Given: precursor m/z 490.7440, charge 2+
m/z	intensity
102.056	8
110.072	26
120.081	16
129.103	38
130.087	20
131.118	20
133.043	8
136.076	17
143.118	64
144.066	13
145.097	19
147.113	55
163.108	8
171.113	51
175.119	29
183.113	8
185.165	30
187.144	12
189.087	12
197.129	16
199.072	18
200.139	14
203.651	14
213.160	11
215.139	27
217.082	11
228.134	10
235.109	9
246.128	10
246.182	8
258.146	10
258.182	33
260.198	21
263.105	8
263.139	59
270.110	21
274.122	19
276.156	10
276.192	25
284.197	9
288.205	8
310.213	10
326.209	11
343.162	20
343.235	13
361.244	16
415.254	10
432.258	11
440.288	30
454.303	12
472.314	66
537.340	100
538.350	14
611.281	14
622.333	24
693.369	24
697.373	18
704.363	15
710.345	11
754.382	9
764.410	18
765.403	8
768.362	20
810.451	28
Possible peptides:
  DTAAW(+3.99)TVGR 40%
Measured neutral mass: 979.473 Da
Fragment ions:
y1: 175.12
a2: 189.09
b2-H2O: 199.07
b2: 217.08
b3-H2O: 270.11
y4: 432.26
y5: 622.33
y6: 693.37
y7: 764.41

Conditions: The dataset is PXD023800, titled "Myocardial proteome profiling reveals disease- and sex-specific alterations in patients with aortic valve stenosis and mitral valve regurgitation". Organism: Homo sapiens. The sample: run type: pooled QC; method: Q Exactive HF-X, label-free data-dependent acquisition, unfractionated. Proteins were cut into peptides with trypsin. Tandem mass spectra were obtained by HCD.